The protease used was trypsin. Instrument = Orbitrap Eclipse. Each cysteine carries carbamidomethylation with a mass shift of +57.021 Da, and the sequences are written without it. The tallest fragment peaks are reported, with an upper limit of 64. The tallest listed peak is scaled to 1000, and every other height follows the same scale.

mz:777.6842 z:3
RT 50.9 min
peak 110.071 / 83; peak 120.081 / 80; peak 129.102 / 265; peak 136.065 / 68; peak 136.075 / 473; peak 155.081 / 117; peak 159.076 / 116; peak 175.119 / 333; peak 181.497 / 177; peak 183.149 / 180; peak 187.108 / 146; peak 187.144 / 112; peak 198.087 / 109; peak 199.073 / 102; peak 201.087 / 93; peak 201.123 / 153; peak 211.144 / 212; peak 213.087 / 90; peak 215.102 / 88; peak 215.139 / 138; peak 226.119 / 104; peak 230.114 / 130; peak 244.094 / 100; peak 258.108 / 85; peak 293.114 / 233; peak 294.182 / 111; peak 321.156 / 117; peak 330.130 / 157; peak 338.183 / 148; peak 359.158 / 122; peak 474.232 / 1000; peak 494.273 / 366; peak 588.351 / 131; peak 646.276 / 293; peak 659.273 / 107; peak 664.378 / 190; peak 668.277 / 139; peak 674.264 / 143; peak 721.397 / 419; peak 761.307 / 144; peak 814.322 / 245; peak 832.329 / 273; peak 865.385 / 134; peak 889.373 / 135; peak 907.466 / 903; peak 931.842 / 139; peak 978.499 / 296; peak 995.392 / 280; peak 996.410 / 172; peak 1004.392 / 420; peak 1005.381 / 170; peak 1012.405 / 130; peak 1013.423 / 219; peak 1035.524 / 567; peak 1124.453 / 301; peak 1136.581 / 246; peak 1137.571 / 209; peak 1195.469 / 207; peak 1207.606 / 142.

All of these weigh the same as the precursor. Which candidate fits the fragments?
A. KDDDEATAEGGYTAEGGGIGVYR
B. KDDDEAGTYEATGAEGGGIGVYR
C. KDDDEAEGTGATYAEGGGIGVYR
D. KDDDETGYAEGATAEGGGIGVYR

Choice B (KDDDEAGTYEATGAEGGGIGVYR).

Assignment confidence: secure
Marked peaks: Y immonium at 136.075 | int. GT at 159.076 | y1 at 175.119 | int. EA at 201.087 | b2-H2O at 226.119 | int. AGT at 230.114 | int. EGG at 244.094 | int. EAG at 258.108 | b5-H2O++ at 293.114 | y2-NH3 at 321.156 | y2 at 338.183 | b3 at 359.158 | y4 at 494.273 | y6 at 664.378 | b13-H2O++ at 668.277 | b6 at 674.264 | y7 at 721.397 | b8-H2O at 814.322 | b8 at 832.329 | y9 at 907.466 | y10 at 978.499 | b9 at 995.392 | y11 at 1035.524 | b10 at 1124.453 | y12 at 1136.581 | b11 at 1195.469 | y13 at 1207.606